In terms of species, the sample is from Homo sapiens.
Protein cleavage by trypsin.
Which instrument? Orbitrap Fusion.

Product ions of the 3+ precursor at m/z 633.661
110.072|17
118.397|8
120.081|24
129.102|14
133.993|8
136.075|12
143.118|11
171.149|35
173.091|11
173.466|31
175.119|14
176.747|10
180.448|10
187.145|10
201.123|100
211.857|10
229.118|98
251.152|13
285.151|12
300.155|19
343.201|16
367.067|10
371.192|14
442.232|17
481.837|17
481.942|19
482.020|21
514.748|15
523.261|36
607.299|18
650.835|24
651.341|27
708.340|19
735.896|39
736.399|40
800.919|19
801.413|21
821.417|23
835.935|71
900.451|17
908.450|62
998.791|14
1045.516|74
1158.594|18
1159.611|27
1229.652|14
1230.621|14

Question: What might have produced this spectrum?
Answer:
1. VEAEGLAALHSLTAC[Carboxymethyl]LSR (confidence 0.99)

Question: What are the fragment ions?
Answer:
y1: 175.119
y5: 607.299
y6: 708.340
y7: 821.417
y8: 908.450
y9: 1045.516
y9++: 523.261
y10: 1158.594
y11: 1229.652
y12++: 650.835
y14++: 735.896
y16++: 835.935
y17++: 900.451
b2: 229.118
b3: 300.155
y9-NH3++: 514.748
a2: 201.123
internal-TA: 173.091
internal-LH: 251.152
internal-AEGL: 371.192
Imm-H: 110.072
y12++ iso1: 651.341
y14++ iso1: 736.399

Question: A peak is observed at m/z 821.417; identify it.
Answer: m/z 821.417 is identified as y7, representing the last 7 residues (LTACLSR), charge 1+.